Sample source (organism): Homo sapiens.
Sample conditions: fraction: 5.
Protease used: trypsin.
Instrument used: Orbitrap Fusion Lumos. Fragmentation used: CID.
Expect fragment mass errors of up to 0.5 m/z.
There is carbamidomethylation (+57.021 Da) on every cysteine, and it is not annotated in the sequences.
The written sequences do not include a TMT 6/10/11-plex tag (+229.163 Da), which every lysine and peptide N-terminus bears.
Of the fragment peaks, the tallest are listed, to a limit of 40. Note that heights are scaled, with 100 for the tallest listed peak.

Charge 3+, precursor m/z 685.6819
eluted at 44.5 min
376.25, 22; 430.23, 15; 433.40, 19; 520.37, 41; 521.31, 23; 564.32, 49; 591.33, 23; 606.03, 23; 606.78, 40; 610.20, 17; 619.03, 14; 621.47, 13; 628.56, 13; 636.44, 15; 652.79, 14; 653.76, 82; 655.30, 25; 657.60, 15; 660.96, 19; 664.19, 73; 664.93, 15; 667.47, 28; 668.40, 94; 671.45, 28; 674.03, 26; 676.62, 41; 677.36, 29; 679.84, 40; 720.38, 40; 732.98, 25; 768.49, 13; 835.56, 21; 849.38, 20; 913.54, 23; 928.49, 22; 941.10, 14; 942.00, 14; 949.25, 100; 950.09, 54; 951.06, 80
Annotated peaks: {"b_11^2+": 668.40, "y_10^2+": 664.19, "y_8^2+": 564.32, "y_4": 720.38, "precursor-H2O^3+": 679.84, "b_4": 671.45, "y_10-H2O^2+": 655.30, "b_12^2+": 732.98, "y_3": 591.33, "b_7": 928.49, "y_1": 376.25, "b_2": 430.23}
Top candidate: AEQLGAEGNVDESQK plus a sodium ion in place of a proton (+21.982 Da), site not determined (90%)
Protein: Putative RNA-binding protein Luc7-like 1 (LUC7L, Q9NQ29)